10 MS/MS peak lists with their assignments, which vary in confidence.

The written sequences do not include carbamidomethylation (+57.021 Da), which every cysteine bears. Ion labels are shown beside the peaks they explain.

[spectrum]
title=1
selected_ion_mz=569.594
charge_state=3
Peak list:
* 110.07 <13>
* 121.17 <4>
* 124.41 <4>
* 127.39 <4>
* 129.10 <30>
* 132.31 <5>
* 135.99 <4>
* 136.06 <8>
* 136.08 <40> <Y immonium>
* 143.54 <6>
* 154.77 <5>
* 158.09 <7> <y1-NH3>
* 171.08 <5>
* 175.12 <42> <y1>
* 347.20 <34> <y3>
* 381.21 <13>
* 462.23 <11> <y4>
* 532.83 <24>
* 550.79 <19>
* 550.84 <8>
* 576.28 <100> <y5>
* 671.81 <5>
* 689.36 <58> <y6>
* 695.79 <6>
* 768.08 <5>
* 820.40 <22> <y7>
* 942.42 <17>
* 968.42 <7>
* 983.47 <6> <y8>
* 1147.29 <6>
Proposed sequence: KRS[Phospho]QGSYMINDTAR (0.65) or KRSQGS[Phospho]YMINDTAR (0.30)
Positional isomers that this scan does not fully resolve.
Protein: G-protein coupled receptors family 1 profile domain-containing protein (A0A913XSH4)
Taxon: Exaiptasia diaphana

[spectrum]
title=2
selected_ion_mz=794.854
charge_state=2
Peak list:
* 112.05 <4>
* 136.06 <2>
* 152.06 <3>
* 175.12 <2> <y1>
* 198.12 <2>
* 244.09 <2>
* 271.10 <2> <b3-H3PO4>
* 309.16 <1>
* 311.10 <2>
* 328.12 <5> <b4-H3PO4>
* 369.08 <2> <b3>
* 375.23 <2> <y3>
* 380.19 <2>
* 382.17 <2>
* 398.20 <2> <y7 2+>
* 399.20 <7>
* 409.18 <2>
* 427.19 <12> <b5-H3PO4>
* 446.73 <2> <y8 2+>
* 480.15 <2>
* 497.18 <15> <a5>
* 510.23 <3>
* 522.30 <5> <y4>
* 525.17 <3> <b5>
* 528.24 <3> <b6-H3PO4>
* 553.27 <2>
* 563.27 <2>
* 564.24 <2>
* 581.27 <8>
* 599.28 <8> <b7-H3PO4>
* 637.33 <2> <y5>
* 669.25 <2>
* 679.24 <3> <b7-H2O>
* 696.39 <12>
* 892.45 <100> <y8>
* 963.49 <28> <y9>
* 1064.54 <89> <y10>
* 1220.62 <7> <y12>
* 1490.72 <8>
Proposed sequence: S[Phospho]NSGVTAPSADFSLR (0.60) or SNS[Phospho]GVTAPSADFSLR (0.35)
Positional isomers that this scan does not fully resolve.
Protein: protein-tyrosine-phosphatase (A0A913XC29)
Taxon: Exaiptasia diaphana

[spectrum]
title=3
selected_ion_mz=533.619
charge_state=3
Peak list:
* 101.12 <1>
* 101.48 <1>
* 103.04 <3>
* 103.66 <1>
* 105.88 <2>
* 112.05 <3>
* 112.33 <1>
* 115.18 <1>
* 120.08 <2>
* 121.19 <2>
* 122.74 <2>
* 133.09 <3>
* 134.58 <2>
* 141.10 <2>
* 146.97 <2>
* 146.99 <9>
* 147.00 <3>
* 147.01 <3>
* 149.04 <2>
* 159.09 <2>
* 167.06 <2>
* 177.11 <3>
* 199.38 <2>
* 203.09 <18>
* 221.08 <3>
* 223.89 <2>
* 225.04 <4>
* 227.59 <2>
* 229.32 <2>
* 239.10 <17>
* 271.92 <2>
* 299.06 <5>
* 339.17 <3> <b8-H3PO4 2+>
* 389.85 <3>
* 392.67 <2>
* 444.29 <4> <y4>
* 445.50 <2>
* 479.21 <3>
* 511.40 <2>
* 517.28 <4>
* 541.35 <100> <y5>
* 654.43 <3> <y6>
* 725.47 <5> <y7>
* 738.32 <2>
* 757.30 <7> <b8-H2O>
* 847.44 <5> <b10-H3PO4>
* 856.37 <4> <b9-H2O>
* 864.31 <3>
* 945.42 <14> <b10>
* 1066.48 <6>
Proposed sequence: VGHAS[Phospho]VGSVALPAVVR (0.80) or VGHASVGS[Phospho]VALPAVVR (0.10)
Positional isomers that this scan does not fully resolve.
Protein: Talin (A0A913YQ65)
Taxon: Exaiptasia diaphana

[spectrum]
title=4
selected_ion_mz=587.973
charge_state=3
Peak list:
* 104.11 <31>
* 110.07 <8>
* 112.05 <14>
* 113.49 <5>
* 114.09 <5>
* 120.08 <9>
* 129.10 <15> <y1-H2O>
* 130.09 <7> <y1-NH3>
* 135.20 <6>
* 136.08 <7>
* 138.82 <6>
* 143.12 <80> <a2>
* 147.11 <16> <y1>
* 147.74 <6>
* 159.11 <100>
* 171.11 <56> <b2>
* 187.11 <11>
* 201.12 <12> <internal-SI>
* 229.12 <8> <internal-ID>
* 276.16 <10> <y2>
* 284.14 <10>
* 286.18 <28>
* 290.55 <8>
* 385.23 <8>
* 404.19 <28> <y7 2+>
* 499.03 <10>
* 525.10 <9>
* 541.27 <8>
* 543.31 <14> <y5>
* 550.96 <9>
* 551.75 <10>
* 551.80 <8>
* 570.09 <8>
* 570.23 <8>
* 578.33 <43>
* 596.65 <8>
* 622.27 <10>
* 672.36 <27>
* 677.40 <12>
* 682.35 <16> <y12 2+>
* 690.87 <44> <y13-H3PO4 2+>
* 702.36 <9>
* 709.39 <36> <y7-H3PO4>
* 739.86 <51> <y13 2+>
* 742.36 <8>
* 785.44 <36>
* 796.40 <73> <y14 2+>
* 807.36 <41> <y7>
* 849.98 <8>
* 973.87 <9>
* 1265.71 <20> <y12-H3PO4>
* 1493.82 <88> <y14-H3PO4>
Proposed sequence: AVIDDSIKIPS[Phospho]PAVEK (0.90)
Modifications: phosphorylation on S11
Molecular formula: C75H129N18O28P
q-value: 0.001
Protein: Uncharacterized protein (A0A913WV93)
Taxon: Exaiptasia diaphana
Order taken from the database: A1-V2, D5-I9, P10-S11, P12-V14

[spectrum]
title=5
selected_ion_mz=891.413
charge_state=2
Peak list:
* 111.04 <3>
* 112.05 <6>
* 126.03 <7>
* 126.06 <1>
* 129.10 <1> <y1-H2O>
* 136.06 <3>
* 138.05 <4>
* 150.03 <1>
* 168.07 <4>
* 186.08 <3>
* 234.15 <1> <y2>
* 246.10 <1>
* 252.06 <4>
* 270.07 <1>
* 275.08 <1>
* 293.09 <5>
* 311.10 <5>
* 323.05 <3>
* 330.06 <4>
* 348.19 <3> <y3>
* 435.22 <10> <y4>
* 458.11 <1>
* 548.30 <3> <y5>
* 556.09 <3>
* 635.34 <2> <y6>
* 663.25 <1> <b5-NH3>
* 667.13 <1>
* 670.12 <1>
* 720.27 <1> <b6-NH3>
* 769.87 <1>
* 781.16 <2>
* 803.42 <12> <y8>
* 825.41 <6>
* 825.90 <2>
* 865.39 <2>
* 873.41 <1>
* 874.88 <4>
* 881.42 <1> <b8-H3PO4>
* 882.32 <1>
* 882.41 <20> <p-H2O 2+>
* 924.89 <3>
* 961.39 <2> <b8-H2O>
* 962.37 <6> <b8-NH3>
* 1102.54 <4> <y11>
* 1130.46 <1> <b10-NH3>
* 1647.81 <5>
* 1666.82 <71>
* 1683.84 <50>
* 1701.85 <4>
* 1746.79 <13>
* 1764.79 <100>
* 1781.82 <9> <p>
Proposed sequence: QRS[Phospho]VEGNQPASISNSK (0.90)
Modifications: phosphorylation on S3
Molecular formula: C68H117N24O30P
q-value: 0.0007
Order taken from the database: Q1-E5, G6-Q8, P9-A10, S15-K16

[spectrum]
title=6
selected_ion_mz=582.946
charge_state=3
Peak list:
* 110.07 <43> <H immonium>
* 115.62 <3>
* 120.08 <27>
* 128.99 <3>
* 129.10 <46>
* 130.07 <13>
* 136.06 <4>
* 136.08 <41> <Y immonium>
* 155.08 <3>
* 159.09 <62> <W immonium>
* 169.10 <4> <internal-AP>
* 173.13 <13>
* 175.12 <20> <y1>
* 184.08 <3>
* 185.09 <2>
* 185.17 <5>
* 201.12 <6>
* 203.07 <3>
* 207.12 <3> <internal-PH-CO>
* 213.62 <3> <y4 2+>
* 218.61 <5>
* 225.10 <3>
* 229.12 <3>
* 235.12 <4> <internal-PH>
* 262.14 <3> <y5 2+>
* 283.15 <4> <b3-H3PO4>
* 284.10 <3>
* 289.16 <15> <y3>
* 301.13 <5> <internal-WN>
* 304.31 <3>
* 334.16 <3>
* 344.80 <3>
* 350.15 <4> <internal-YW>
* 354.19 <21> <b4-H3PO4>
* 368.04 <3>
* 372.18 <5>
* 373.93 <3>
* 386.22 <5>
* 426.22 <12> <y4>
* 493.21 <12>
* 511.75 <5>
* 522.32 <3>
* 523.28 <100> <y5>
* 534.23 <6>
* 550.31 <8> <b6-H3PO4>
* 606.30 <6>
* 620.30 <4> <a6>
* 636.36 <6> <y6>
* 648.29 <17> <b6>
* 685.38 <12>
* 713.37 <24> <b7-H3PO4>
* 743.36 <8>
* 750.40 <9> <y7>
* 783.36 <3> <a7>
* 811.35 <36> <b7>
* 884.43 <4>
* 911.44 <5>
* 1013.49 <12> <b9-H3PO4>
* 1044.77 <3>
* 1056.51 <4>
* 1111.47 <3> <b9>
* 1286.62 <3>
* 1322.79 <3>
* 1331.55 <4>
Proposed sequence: RGS[Phospho]APVYWNIPHGGR (0.99)
Modifications: phosphorylation on S3
Molecular formula: C75H112N25O22P
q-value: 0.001
Protein: BAG domain-containing protein (A0A913X4S2)
Taxon: Exaiptasia diaphana
Order taken from the database: R1-V6

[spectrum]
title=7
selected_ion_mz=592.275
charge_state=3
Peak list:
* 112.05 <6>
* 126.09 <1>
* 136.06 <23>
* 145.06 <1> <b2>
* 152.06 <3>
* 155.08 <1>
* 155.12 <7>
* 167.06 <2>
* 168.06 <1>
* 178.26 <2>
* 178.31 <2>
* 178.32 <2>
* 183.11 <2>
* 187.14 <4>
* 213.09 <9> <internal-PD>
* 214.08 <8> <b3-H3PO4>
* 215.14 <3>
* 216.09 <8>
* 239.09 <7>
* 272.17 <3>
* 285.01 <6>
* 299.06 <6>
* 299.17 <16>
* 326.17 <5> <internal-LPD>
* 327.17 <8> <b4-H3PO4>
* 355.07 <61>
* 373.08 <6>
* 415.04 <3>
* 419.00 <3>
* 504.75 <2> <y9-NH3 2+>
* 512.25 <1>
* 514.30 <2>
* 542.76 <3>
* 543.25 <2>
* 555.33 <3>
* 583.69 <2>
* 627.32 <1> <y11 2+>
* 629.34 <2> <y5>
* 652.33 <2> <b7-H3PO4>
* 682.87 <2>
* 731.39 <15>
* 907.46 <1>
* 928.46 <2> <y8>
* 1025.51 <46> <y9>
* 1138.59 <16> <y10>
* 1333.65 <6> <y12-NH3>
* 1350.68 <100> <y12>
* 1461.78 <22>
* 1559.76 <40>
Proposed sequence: SGS[Phospho]LPDIPNNADNRPK (0.80) or S[Phospho]GSLPDIPNNADNRPK (0.15)
Positional isomers that this scan does not fully resolve.

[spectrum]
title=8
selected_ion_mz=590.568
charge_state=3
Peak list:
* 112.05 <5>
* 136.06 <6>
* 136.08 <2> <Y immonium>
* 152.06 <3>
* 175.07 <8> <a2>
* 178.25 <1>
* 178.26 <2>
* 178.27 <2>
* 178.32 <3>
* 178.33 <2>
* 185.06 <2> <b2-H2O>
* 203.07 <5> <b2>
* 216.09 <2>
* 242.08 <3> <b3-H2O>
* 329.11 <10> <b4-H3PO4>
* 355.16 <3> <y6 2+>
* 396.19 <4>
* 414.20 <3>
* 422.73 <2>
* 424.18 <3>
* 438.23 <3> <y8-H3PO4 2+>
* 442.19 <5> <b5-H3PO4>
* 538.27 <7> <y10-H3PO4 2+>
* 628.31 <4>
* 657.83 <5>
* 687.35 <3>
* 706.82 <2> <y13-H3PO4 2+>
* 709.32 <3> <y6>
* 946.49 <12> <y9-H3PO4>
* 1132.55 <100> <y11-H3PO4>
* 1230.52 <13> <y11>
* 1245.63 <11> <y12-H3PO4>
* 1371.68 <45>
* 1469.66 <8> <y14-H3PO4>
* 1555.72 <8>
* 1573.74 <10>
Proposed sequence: DSGS[Phospho]IGEATYPGRGS[Phospho]R (0.95)
Modifications: phosphorylation on S4 and phosphorylation on S15
Molecular formula: C65H106N22O32P2
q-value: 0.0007
Protein: G-protein coupled receptors family 1 profile domain-containing protein (A0A913X7H3)
Taxon: Exaiptasia diaphana
Order taken from the database: D1-S2, G3-I5, G6-Y10, P11-R16

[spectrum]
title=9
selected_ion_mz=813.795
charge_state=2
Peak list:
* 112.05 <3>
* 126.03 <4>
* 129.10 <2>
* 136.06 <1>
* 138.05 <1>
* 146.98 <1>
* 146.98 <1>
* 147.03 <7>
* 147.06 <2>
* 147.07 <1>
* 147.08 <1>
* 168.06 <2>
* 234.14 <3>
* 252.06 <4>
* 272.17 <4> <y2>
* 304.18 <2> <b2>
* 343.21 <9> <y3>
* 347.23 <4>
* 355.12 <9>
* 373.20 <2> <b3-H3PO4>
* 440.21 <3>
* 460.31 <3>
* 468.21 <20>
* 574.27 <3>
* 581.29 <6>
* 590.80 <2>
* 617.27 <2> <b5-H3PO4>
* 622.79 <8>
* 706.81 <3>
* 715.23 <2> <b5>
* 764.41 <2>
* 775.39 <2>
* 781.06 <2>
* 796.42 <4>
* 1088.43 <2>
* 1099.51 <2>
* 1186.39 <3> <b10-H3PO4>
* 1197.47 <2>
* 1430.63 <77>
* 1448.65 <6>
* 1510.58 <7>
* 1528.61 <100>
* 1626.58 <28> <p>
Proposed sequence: RFS[Phospho]EDATDS[Phospho]DAPR (0.75) or RFS[Phospho]EDAT[Phospho]DSDAPR (0.10)
Positional isomers that this scan does not fully resolve.
Protein: BAH domain-containing protein (A0A913XAN5)
Taxon: Exaiptasia diaphana

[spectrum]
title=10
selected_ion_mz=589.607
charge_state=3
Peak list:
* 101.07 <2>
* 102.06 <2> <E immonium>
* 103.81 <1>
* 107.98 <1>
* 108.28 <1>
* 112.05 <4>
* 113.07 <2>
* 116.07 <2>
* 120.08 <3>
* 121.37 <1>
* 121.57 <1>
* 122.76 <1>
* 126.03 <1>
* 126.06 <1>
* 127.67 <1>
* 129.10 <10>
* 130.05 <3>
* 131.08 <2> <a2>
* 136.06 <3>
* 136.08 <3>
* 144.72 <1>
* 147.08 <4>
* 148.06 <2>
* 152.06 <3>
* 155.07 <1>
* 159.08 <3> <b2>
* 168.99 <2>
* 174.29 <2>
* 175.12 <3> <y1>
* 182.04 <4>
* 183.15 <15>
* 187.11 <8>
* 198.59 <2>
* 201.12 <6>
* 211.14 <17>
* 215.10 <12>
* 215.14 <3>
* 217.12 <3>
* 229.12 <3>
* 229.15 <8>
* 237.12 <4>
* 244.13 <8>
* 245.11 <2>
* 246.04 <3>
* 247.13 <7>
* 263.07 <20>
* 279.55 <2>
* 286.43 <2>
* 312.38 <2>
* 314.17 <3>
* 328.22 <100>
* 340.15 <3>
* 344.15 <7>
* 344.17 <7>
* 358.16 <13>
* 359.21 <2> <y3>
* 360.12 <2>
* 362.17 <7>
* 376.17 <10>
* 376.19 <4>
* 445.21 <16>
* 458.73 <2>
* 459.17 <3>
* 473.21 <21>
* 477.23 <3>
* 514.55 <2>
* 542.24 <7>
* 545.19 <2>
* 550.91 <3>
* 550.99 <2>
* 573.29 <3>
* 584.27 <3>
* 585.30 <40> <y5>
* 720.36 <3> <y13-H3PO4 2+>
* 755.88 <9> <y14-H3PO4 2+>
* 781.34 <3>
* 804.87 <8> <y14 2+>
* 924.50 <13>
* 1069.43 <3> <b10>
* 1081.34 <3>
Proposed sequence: GTASSRDS[Phospho]LNLPESPR (0.50) or GTAS[Phospho]SRDSLNLPESPR (0.20) or GTASS[Phospho]RDSLNLPESPR (0.20)
Positional isomers that this scan does not fully resolve.

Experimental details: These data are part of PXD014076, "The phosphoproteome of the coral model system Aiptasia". Organism(s): Exaiptasia diaphana. Protein digestion was performed with trypsin. Fragments with a clear isotope pattern were recalculated as singly charged ions.